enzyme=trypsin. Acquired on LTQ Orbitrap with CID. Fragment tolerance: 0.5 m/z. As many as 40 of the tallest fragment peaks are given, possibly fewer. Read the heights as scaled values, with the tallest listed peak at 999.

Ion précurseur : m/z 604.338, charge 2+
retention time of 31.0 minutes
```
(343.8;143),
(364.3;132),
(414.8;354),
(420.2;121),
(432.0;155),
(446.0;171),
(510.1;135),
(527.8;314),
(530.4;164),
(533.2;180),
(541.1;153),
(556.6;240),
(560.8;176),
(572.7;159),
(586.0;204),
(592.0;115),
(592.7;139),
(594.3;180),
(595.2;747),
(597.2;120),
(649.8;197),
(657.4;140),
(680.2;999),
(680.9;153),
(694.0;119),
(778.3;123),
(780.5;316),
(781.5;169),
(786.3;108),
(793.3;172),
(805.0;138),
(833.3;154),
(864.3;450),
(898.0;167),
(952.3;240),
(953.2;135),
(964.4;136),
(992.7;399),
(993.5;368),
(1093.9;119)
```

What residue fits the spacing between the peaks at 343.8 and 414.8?
A difference of 71.0 is observed; it matches alanine (A), residue mass 71.0.

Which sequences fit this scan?
1. ITEALFTGEVK (prob. 99%)

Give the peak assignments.
343.8 b3; 414.8 b4; 432.0 y4; 510.1 b5-H2O; 533.2 y5; 595.2 precursor-H2O++; 680.2 y6; 793.3 y7; 833.3 b8; 864.3 y8; 993.5 y9

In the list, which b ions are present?
b3, b4 and b8.

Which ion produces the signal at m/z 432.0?
m/z 432.0 represents y4, namely the last 4 residues (GEVK), charge 1+.